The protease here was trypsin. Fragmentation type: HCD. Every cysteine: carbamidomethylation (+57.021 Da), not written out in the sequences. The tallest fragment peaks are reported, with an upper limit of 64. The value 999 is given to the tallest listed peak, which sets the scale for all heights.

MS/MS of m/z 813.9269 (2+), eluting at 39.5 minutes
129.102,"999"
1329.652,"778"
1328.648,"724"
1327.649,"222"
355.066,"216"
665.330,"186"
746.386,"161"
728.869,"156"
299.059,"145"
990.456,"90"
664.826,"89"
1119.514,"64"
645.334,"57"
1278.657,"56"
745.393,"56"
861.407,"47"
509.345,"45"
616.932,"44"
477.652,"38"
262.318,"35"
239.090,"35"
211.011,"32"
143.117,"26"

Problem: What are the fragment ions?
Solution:
645.33: y5
746.39: y6 +T
861.41: y7 +D
990.46: y8 +E
1328.65: y11 +PLQ
664.83: y11++
728.87: y12++ +K
509.35: b5
143.12: a2
1329.65: y11 isotope

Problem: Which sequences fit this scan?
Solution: GLKPLQEDTPQ[Deamidated]LMR
Est. probability: 99%

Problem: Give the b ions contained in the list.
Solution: b5.

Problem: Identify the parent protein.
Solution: Ras association domain-containing protein 2 (RASSF2, P50749), residues 129 to 142.